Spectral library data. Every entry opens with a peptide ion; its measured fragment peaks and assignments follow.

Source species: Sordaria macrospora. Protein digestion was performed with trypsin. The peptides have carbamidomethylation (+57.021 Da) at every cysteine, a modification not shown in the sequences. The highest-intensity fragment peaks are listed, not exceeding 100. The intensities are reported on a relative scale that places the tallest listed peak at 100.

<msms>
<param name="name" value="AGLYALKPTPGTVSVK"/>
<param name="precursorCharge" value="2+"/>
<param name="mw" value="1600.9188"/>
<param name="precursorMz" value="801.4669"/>
<productMz>885.5024 1025.4879 249.1235 476.2492 687.4042 129.1024 1013.5994 929.4797 259.1077 231.1132 298.1750 1684.6515 448.2556 359.1846 646.3141 120.0813 242.1503 405.2123 136.0755 561.3372 589.3346 147.1125 1198.7229 1024.4888 1342.5394 1413.5701 1126.6870 848.3698 819.7986 2062.7581 867.4920 1016.5184 316.1304 1406.5344 175.1193 1477.5670 931.4047 515.2718 313.1878 289.0968 333.2112 431.2297 1145.5647 215.1389 787.8119 544.3119 187.1444 513.7488 598.3094 819.3112 681.3978 268.1659 316.1881 133.0430 288.1340 373.1519 130.0860 197.1293 460.1826 242.1863 662.3057 1068.4668 348.1911 442.1700 995.4048 246.1820 672.2753 377.2162 1216.5803 864.3536 178.0638 1064.3940 397.2454 832.4229 787.3057 1226.6073 916.5300 473.2759 458.2488 739.7889 553.3024 567.2390 1197.7195 518.2973 1317.6488 1339.7374 173.0921 963.8511 512.7469 184.0720 226.1185 1361.7739 202.0824 216.0980 1003.8867 704.2722 426.2695 875.3318 1270.7163 257.1235</productMz>
<intensity>100 88 48 48 37 34 33 26 26 23 23 23 23 23 22 20 19 19 18 18 17 17 17 16 16 15 15 14 14 14 14 13 13 13 12 12 12 11 11 11 11 11 10 10 10 10 9 9 9 9 8 8 8 7 7 7 7 7 7 6 6 6 6 6 6 6 6 5 5 5 4 4 4 4 4 4 4 4 4 4 4 4 4 4 4 4 4 4 4 4 4 3 3 3 3 3 3 3 3 3</intensity>
<ann>"y9" "" "" "b5" "y7" "y1-H2O" "y10" "" "" "" "" "" "a5" "" "" "" "b3" "b4" "Y immonium" "a6" "b6" "y1" "" "" "" "" "y11" "" "" "" "y9-H2O" "" "" "" "" "" "" "" "" "" "y3" "" "" "" "" "" "" "" "" "" "" "" "y3-NH3" "" "" "" "y1-NH3" "" "" "" "" "" "LYA internal" "" "" "y2" "" "a4" "" "" "" "" "" "" "" "" "" "" "" "" "" "" "y12" "" "" "b14-NH3" "" "" "" "" "" "" "" "" "" "" "" "" "" ""</ann>
</msms>
Conf.: 99%

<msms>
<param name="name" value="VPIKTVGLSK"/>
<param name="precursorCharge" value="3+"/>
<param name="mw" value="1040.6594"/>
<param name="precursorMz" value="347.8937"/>
<productMz>183.1491 732.4624 129.1022 604.3641 404.2505 86.0968 147.1127 84.0813 234.1441 471.8026 211.1434 845.5392 130.0862 333.2118 503.3191 256.1834 314.8691 159.0912 209.1037 446.2982 714.4450 130.0651 586.3521 159.1125 216.1340 284.6346 339.2383 733.4512 301.7911 366.7336 410.1779 499.3213 258.1437 242.1848 294.9056 246.1810 197.1293 709.4550 323.1439 343.2341 169.1332 392.1637 423.2762 341.2353 187.1061 371.2266 440.2866 249.1156 578.2499 110.0711 192.0768 143.1176 187.0862 595.3625 126.4473 201.1231 511.3513 171.1130 160.0762 126.4637 284.6931 87.1304 79.4178 173.1287 83.1545 217.1191 126.4267 198.1253 79.3727 272.1671 223.6519 107.7562 96.0417 101.1077 79.4825 73.0850</productMz>
<intensity>100 81 79 64 46 44 40 39 38 34 26 22 22 19 18 17 16 15 15 14 12 10 10 10 9 9 8 8 7 7 7 7 7 6 6 6 4 4 4 4 4 4 3 3 3 3 3 3 3 3 3 3 3 3 2 2 2 2 2 2 2 2 2 2 2 2 2 2 2 2 2 1 1 1 1 1</intensity>
<ann>"" "y7" "y1-H2O" "y6" "y4" "L/I immonium" "y1" "K-NH3 immonium" "y2" "y9++" "b4-NH3++" "y8" "y1-NH3" "" "y5" "" "y9+++" "" "" "" "y7-H2O" "" "y6-H2O" "" "y2-H2O" "" "PIK internal" "" "" "y7++" "" "" "TVG internal" "IK internal" "" "" "b2" "" "" "IKT internal" "a2" "" "y8++" "" "" "TVGL internal" "PIKT internal" "" "" "" "" "GL-CO internal" "" "" "" "TV internal" "" "GL internal" "" "" "" "" "" "TV-CO internal" "" "y2-NH3" "" "" "" "" "" "" "" "K immonium" "" ""</ann>
</msms>
Conf.: 99%

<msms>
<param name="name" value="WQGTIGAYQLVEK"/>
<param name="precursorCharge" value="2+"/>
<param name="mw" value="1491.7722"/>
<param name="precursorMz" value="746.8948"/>
<productMz>159.0917 705.4041 1179.6443 170.0603 591.3260 898.4500 294.1676 298.1188 907.4872 719.4289 204.1132 315.1458 575.3304 252.1454 608.3531 1290.6741 563.3301 1178.6495 1021.5730 730.3900 129.1024 277.1397 136.0761 729.4198 488.3140 779.4335 814.4113 175.1193 393.2384 808.3492 810.4344 147.1133 573.3170 120.0810 431.2417 801.4072 373.1671 130.0646 276.1569 1071.5417 1143.5709 1122.6292 258.1463 645.3484 110.0705 686.4089 701.4221 375.2256 292.1310 1020.5734 634.3260 337.1887 436.2568 355.2012 132.0810 229.1200 169.1343 629.3527 1161.6370 217.0819 727.3795 215.1188 454.2686 201.1241 632.3522 182.0819 157.1096 351.2163 197.1288 426.2723 850.4690 580.3123 616.3757 189.0877 1289.6729 1014.5300 1307.7125 687.4017 112.0873 287.1460 539.2820 426.2036 240.1345 511.2531 237.1353 558.3143 703.4373 173.1285 533.2736 157.1344 739.3442 599.3442 140.0822 674.3290 181.0623 816.4221 372.1675 270.1130 130.0866 181.0985</productMz>
<intensity>100 82 74 65 64 50 48 45 42 40 32 30 28 28 25 24 23 22 22 20 16 15 14 14 14 13 12 12 12 12 11 11 11 11 10 10 10 10 10 9 9 9 8 8 8 8 8 7 7 7 7 7 7 7 7 7 7 7 6 6 6 6 6 6 6 6 6 6 6 5 5 5 5 5 5 4 4 4 4 4 4 4 4 4 4 4 4 4 4 4 4 4 3 3 3 3 3 3 3 3</intensity>
<ann>"W immonium" "" "" "" "" "" "" "b2-NH3" "y8" "" "" "b2" "" "" "" "" "" "y11" "" "" "y1-H2O" "" "Y immonium" "" "y4" "y6" "" "" "" "" "" "y1" "" "" "" "" "" "" "y2" "" "" "" "y2-H2O" "y12-NH3++" "" "" "" "y3" "GAY internal" "y9" "" "" "" "" "" "" "" "" "" "" "" "" "" "" "" "" "" "" "" "" "y7" "" "y5" "" "y12-NH3" "" "" "" "" "" "" "" "" "" "" "" "" "" "" "" "" "y5-NH3" "" "" "" "" "b3" "" "y1-NH3" ""</ann>
</msms>
Conf.: 99%